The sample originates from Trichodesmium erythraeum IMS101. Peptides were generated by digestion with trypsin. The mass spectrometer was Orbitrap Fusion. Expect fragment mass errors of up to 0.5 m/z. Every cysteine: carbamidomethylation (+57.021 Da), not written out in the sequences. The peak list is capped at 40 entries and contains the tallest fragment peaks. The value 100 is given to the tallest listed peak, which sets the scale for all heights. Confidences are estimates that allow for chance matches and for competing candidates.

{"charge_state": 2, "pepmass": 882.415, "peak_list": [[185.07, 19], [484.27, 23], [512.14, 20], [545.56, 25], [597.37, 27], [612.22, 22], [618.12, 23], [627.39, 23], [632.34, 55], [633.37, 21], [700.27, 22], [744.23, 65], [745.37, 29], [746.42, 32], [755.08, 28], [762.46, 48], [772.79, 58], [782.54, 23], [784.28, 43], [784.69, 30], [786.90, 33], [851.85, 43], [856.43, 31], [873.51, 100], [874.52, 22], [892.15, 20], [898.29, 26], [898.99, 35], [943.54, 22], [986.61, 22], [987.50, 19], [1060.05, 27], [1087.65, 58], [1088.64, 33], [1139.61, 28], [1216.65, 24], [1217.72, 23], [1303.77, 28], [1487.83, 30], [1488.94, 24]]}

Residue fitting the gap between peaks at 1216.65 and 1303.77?
A gap of 87.12 fits serine (S), residue mass 87.03.

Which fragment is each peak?
632.34	y5
986.61	y8 +IQL
1087.65	y9 +T
1216.65	y10 +E
1303.77	y11 +S
1487.83	y13 +PS
744.23	y13++
633.37	y5 M+1
1088.64	y9 M+1
1217.72	y10 M+1
1488.94	y13 M+1

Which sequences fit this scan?
M[+15.9949]EPSSETIQLSNQQR
Estimated confidence: confident, 99%
Also possible: nothing close

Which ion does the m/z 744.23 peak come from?
The ion observed at m/z 744.23 is y13++. It represents the last 13 residues (PSSETIQLSNQQR), charge 2+.

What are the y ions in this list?
y5, y8, y9, y10, y11 and y13.

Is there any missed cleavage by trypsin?
Count: 0.

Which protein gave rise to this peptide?
Beta-ketoacyl synthase (Tery_3822, Q10Y08), residues 1 to 15.